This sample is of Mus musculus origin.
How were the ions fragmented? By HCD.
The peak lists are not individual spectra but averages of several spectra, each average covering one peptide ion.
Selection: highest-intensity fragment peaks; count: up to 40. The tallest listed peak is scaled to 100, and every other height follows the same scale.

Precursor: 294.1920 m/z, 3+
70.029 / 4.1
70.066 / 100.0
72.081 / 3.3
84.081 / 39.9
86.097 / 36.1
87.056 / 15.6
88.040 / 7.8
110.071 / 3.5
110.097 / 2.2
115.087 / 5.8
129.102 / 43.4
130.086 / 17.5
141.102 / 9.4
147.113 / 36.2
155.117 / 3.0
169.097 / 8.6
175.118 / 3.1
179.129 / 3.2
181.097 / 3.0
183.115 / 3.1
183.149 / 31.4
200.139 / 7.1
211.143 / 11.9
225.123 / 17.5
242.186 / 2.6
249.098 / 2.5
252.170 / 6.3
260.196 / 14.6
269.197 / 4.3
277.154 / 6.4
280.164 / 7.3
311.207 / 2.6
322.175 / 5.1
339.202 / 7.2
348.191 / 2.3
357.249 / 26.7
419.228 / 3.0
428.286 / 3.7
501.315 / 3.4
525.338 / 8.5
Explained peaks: 70.066 immonium P, 84.081 immonium K-NH3, 86.097 immonium L/I, 87.056 a1, 129.102 y1-H2O, 130.086 y1-NH3, 141.102 int(PA-CO), 147.113 y1, 169.097 int(PA), 179.129 y3 2+, 183.149 int(PI-CO), 200.139 a2, 211.143 int(PI), 242.186 y2-H2O, 260.196 y2, 339.202 b3-NH3, 357.249 y3, 428.286 y4, 525.338 y5
Proposed sequence: NLKPAPIK
Posterior probability: 0.99
PTMs: none | Formula: C41H73N11O10 | Monoisotopic mass: 879.5542 Da | Matched intensity: 81% | Backbone bonds with an ion: 5 of 7 | Species: Mus musculus | Order not fixed by the main ion series: N1-K3